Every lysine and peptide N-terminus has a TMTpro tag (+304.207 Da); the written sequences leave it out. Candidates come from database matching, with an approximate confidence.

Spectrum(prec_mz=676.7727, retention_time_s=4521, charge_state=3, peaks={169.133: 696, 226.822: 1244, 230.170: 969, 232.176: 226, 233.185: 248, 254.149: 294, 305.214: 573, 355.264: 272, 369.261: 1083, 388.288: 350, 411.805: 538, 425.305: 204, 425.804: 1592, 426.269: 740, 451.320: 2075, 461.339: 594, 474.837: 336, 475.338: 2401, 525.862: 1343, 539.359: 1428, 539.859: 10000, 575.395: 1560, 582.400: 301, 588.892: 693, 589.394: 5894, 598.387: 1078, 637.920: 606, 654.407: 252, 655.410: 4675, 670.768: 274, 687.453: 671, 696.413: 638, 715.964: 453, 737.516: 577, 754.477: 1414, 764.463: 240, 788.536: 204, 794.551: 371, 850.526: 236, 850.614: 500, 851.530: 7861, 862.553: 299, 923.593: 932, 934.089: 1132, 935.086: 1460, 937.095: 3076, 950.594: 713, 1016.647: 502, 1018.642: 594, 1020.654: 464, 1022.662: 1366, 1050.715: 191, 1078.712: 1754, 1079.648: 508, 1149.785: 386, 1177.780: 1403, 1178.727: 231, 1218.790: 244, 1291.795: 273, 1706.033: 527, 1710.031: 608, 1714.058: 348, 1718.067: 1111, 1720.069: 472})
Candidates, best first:
- KLVEVPVGFK | 99%
Modifications: only the fixed ones
Formula: C78[13C]21H165N15[15N]6O22
Calculated mass: 2027.2965 Da
Mass error: -0.1 ppm
Bonds covered: 9 of 9
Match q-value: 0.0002
Measured neutral mass: 2027.296 Da
Peak annotations: 539.859 [b4++], 851.530 [y5], 589.394 [b5++], 655.410 [y3], 475.338 [b3++], 451.320 [y1], 1078.712 [b4], 425.804 [b2++], 754.477 [y4], 1177.780 [b5], 369.261 [b1++], 598.387 [y2], 426.269 [y5++], 950.594 [y6], 687.453 [b7++], 637.920 [b6++], 737.516 [b1], 305.214 [whole tag], 1079.648 [y7], 715.964 [b8++], 1149.785 [a5], 254.149 [int(PVG)], 670.768 [precursor-H2O+++], 1291.795 [y9], 1050.715 [a4]

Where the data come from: Proteins were cut into peptides with trypsin. The spectra were recorded on Orbitrap Fusion Lumos.